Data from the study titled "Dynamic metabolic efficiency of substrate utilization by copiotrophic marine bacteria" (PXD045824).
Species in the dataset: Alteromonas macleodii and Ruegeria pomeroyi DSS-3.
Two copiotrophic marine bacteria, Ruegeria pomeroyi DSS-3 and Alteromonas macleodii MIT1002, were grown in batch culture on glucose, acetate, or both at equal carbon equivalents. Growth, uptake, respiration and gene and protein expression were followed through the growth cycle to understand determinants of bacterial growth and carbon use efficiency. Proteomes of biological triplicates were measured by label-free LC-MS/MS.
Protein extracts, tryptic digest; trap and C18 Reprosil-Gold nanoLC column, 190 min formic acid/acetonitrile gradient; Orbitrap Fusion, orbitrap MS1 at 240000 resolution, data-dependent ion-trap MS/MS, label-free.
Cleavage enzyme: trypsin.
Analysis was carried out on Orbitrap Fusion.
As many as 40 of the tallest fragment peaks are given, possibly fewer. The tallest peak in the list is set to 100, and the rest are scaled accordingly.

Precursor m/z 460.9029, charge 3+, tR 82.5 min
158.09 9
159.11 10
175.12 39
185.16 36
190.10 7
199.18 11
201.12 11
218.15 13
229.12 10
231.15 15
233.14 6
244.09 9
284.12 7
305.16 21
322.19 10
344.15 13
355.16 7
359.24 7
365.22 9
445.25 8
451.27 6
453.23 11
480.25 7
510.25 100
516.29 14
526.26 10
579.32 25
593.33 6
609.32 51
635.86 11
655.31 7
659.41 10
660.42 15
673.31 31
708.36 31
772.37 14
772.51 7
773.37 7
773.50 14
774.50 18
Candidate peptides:
  KNEATEVVGMFR | almost certain
PTMs: none; Elemental formula: C59H97N17O19S; Mass error: +0.1 ppm; Backbone bonds with an ion: 6 of 11; Organism: Ruegeria pomeroyi; Residues whose order the peaks leave open: K1-E6
Annotation: [(158.09, "y1-NH3+"), (175.12, "y1+"), (201.12, "EV-CO internal"), (229.12, "EV internal"), (244.09, "NE internal"), (305.16, "y5++"), (322.19, "y2+"), (355.16, "b3-NH3+"), (453.23, "y3+"), (510.25, "y4+"), (526.26, "b5-H2O+"), (609.32, "y5+"), (655.31, "b6-H2O+"), (673.31, "b6+")]